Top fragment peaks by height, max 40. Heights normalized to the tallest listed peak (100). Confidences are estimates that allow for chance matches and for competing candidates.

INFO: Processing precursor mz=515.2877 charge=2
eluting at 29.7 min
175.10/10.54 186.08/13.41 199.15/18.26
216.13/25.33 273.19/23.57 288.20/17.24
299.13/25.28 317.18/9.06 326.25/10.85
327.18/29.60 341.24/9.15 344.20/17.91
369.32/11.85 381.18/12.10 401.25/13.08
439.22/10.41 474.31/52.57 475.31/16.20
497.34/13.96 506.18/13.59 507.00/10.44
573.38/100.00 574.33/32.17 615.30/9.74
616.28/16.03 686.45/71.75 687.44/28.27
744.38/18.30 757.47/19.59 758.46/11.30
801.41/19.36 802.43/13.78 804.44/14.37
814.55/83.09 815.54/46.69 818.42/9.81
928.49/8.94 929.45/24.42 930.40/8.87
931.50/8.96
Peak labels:
y1 +R: 175.10
y2 +L: 288.20
y4 +GE: 474.31
y5 +V: 573.38
y6 +I: 686.45
y7 +A: 757.47
y8 +G: 814.55
y9 +N: 928.49
b2 +TN: 216.13
b3 +G: 273.19
b4 +A: 344.20
b2-NH3: 199.15
b4-H2O: 326.25
b4-NH3: 327.18
b5-H2O: 439.22
p-H2O²⁺: 506.18
y4+i: 475.31
y5+i: 574.33
y6+i: 687.44
y7+i: 758.46
y8+i: 815.54
Best hit: TNGAIVGELR
Assignment confidence: very strong
Other candidates: none close
Molecular formula: C43H76N14O15
Precursor error: -0.6 ppm
Order not shown by the fragments: G7-E8

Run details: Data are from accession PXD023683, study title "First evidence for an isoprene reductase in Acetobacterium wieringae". The sample: organism: enrichment culture (Acetobacterium wieringae and Comamonas sp.); material: cells; medium: H2/bicarbonate minimal medium; treatment: isoprene; time: 10 days. Digestion: trypsin. MS/MS on Orbitrap Fusion Lumos, fragmentation by HCD. Fragment tolerance: 0.5 m/z.